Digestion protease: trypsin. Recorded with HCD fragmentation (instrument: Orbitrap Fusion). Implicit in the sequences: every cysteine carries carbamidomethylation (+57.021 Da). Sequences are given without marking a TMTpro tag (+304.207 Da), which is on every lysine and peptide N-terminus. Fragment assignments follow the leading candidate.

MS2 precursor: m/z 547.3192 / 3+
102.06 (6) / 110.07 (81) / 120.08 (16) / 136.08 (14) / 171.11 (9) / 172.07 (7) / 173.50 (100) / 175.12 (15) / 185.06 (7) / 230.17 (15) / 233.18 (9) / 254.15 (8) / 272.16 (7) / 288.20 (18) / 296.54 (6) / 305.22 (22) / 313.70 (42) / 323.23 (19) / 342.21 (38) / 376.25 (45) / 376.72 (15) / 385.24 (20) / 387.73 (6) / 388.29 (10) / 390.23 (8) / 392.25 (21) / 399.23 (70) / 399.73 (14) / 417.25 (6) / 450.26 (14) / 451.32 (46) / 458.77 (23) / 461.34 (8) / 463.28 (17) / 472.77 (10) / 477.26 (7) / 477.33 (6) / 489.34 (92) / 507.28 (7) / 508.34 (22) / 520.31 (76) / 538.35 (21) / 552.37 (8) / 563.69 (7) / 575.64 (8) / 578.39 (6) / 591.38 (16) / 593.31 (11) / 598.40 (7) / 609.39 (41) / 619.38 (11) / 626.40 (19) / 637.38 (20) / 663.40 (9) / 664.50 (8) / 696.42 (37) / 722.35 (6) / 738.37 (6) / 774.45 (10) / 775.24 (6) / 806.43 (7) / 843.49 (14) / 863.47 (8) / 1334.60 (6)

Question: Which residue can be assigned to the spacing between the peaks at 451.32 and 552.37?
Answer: The difference is 101.05, which corresponds to threonine (T), residue mass 101.05.

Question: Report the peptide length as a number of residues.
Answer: A total of 10 residues.

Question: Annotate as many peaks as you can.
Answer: H immonium 110.07 | F immonium 120.08 | int(GN) 172.07 | intact tag 305.22 | b3²⁺ 313.70 | b4²⁺ 342.21 | b1 376.25 | b5-H2O²⁺ 390.23 | b5²⁺ 399.23 | y1 451.32 | a2 461.34 | b6²⁺ 472.77 | b2 489.34 | b7-H2O²⁺ 507.28 | y2 552.37 | y3-H2O 591.38 | a3 598.40 | y3 609.39 | b3 626.40 | y4 696.42 | y5 843.49

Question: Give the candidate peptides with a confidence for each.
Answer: AIHGNFSGTK
ID confidence: almost certain, 99%

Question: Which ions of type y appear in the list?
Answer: y1, y2, y3, y4 and y5.

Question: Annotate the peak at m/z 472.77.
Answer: It is b6²⁺ at m/z 472.77: the first 6 residues (AIHGNF), charge 2+.